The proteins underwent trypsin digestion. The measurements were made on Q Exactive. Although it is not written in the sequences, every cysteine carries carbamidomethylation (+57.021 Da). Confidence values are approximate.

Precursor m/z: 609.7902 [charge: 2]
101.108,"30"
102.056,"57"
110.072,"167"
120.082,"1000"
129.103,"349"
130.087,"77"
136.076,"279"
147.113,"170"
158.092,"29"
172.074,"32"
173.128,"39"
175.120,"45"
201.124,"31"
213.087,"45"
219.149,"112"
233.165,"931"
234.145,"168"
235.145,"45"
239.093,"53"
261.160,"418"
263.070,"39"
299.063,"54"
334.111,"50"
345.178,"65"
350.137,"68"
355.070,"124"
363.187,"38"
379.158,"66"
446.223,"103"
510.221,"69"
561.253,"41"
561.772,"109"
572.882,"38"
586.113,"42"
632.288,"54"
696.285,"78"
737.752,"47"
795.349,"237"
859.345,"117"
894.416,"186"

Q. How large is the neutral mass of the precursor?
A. Neutral mass = 2 × (m/z − 1.00728) = 1217.566 Da.

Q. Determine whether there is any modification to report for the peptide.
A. Yes. Mods: oxidation on M7.

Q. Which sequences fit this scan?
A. IFVYADM(ox)ESK - high, 99%

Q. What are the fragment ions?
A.
- Imm-K, 101.108
- Imm-E, 102.056
- Imm-F, 120.082
- y1-H2O, 129.103
- y1-NH3, 130.087
- Imm-Y, 136.076
- y1, 147.113
- a2, 233.165
- y2, 234.145
- b2, 261.160
- internal DM(ox), 263.070
- y3-H2O, 345.178
- y3, 363.187
- y4-CH4SO, 446.223
- y4, 510.221
- y5-CH4SO, 561.253
- y6-CH4SO, 632.288
- y6, 696.285
- y7-CH4SO, 795.349
- y7, 859.345
- y8-CH4SO, 894.416